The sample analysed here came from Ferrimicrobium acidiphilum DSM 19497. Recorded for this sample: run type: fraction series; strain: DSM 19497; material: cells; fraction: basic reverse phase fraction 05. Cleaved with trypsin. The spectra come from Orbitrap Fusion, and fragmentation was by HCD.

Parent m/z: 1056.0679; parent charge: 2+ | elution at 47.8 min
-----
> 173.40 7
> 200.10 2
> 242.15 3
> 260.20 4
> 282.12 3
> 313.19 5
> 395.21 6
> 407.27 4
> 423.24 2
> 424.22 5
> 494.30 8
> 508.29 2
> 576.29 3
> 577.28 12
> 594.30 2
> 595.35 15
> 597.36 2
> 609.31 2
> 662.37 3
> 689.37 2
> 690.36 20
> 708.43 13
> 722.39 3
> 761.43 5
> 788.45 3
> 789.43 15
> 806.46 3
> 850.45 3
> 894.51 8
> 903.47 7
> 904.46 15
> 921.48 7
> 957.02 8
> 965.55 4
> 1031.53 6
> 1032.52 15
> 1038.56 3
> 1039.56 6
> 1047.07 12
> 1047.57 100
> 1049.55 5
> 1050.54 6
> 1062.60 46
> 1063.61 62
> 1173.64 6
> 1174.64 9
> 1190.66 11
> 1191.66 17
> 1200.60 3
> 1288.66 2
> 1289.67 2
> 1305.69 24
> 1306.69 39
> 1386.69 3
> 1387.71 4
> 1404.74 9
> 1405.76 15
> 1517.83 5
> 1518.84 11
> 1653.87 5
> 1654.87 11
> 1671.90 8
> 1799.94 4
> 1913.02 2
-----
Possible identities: {"QALQH[Oxidation]LVDQPAWITSFLK": "75%"}
Measured neutral mass: 2110.121 Da
Fragment matches:
1047.57,parent-NH3++
1062.60,y9
1305.69,y11
690.36,b6-NH3
904.46,b8-NH3
595.35,y5
789.43,b7-NH3
1032.52,b9-NH3
708.43,y6
1047.07,parent-H2O++
577.28,b5-NH3
1190.66,y10
1404.74,y12
1174.64,y10-NH3 isotope
894.51,y7
494.30,y4
903.47,b8-H2O
921.48,b8
395.21,internal LQH[Oxidation]
1031.53,b9-H2O
1173.64,y10-NH3
313.19,b3
1517.83,y13
1653.87,y14-NH3
424.22,b4-NH3
1049.55,b9
260.20,y2
965.55,y8
407.27,y3
1200.60,b11-NH3
806.46,b7
282.12,internal QH[Oxidation]
1386.69,b12-NH3
788.45,b7-H2O
242.15,internal LQ
576.29,b5-H2O
689.37,b6-H2O
200.10,b2
423.24,b4-H2O
594.30,b5
1289.67,y11-NH3 isotope
1288.66,y11-NH3
508.29,internal LQH[Oxidation]L